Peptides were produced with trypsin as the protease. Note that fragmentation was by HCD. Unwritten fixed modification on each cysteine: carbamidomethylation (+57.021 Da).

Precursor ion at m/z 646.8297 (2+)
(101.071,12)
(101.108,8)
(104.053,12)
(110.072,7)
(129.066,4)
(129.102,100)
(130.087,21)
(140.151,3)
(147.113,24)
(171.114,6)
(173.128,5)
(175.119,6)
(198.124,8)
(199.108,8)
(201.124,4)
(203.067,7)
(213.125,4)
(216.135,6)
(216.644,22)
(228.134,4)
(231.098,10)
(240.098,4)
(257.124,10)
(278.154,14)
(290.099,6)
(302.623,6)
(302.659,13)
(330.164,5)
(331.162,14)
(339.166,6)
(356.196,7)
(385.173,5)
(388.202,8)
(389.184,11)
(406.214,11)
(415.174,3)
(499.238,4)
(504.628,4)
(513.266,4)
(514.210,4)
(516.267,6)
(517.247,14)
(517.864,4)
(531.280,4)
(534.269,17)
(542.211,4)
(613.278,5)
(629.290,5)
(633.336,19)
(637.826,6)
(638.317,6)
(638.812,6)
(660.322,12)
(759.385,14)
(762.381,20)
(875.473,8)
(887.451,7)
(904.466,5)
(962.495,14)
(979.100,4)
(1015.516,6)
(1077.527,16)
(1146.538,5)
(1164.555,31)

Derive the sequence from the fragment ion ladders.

Precursor (2+) at m/z 646.8297: neutral mass 1291.645 Da.

y ladder from the C-terminus, baseline water + proton = 19.018:
y1 147.113: +128.095 = K
y2 278.154: +131.041 = M
y3 406.214: +128.060 = Q
y4 534.269: +128.055 = Q
y5 633.336: +99.067 = V
y6 762.381: +129.045 = E
y7 875.473: +113.092 = L/I
y8 962.495: +87.022 = S
y9 1077.527: +115.032 = D
y10 1164.555: +87.028 = S
The whole peptide (MH+) lies 128.10 above the last y ion, matching K

b series, read from the N-terminus, beginning at a proton (1.007):
b2 216.135: +215.128 = tentatively K + S, order unknown
b3 331.162: +115.027 = D
b5 531.280: +200.118 = tentatively L/I + S, or T + V, order unknown
b6 660.322: +129.042 = E
b7 759.385: +99.063 = V
b8 887.451: +128.066 = Q
b9 1015.516: +128.065 = Q
b10 1146.538: +131.022 = M
What remains between the final b ion and the whole peptide (MH+, less water)? 128.10 = K

Peptide matched to the spectrum: KSDSIEVQQMK, computed mass 1291.644 Da. The ladders do not distinguish L from I.

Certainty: 99%
Fragment ions:
  147.113 y1 +K
  278.154 y2 +M
  406.214 y3 +Q
  534.269 y4 +Q
  633.336 y5 +V
  762.381 y6 +E
  875.473 y7 +I
  962.495 y8 +S
  1077.527 y9 +D
  1164.555 y10 +S
  216.135 b2 +KS
  331.162 b3 +D
  531.280 b5 +SI
  660.322 b6 +E
  759.385 b7 +V
  887.451 b8 +Q
  1015.516 b9 +Q
  1146.538 b10 +M
  129.102 y1-H2O
  130.087 y1-NH3
  388.202 y3-H2O
  389.184 y3-NH3
  517.247 y4-NH3
  198.124 b2-H2O
  199.108 b2-NH3
  513.266 b5-H2O
  101.108 a1
  637.826 parent-H2O++
  638.317 parent-NH3++
  173.128 internal-SI-CO
  201.124 internal-SI
  203.067 internal-SD
  228.134 internal-VQ
  257.124 internal-QQ
  290.099 internal-SDS
  330.164 internal-SIE
  356.196 internal-VQQ
  101.071 imm Q
  104.053 imm M